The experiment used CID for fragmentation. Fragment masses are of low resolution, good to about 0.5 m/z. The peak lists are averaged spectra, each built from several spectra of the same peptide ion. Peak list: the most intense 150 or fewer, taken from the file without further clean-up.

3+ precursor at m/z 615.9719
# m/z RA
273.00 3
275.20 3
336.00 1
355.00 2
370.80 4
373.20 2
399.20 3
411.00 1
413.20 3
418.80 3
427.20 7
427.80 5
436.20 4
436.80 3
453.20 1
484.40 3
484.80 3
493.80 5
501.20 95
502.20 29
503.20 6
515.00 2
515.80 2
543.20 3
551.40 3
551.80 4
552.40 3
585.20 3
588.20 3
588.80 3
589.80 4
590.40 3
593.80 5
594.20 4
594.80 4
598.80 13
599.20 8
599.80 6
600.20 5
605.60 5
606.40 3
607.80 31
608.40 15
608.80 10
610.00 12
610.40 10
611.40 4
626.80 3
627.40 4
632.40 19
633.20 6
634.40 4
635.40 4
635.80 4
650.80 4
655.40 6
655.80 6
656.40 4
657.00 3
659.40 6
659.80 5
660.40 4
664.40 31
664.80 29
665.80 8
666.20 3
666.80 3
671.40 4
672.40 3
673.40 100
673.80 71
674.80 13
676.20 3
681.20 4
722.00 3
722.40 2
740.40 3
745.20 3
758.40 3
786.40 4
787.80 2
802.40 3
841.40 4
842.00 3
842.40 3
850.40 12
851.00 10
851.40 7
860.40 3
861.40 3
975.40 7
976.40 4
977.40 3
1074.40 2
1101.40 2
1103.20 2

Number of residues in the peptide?
It contains 16 residues.

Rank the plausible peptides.
- RLESGQSIDDLMPEQK | 0.99

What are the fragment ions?
275.20	y2
399.20	b3
501.20	y4
502.20	y4 M+1
543.20	b5
598.80	b11-18^2
607.80	b11^2
610.00	parent-18^3
632.40	y5
664.40	b12-18^2
671.40	b6
673.40	b12^2
758.40	b7
850.40	b15^2
860.40	y7
975.40	y8
976.40	y8 M+1
1101.40	b10

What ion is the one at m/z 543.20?
m/z 543.20 = b5; the first 5 residues (RLESG), charge 1+.